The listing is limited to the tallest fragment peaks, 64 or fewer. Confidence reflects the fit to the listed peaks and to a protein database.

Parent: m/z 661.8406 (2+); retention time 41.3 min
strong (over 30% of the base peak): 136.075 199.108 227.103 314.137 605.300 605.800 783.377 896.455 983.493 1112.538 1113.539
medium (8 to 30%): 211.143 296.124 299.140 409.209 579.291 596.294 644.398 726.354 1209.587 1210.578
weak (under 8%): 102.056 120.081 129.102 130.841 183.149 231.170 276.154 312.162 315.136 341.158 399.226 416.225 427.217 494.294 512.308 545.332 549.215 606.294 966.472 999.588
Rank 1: IPESLGFYSGPR
Probability correct: 99%
Calculated mass: 1321.6667 Da; Matched intensity: 82%; Cleavages seen: 8 of 11; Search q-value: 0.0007; Observed mass: 1321.667 Da; Residues whose order the peaks leave open: S9-R12
Peak labels:
102.056,imm E
120.081,imm F
136.075,imm Y
183.149,a2
199.108,PE-CO internal
211.143,b2
227.103,PE internal
312.162,y3-NH3
399.226,a4
409.209,b4-H2O
416.225,y4
427.217,b4
579.291,y5
596.294,y11-H2O(2+)
605.300,y11(2+)
605.800,y11(2+) iso1
726.354,y6
783.377,y7
896.455,y8
966.472,y9-NH3
983.493,y9
1112.538,y10
1113.539,y10 iso1
1209.587,y11

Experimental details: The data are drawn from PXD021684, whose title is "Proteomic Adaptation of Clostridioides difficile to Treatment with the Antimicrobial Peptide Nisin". This sample is of Clostridioides difficile 630 origin. Recorded for this sample: strain: 630Δerm; genotype: wild type; material: cells; medium: brain heart infusion; treatment: none (control, before nisin); time: 0 min; extract: membrane fraction; method: Q Exactive, top10 DDA. Cleaved with trypsin. How were the ions fragmented? By HCD.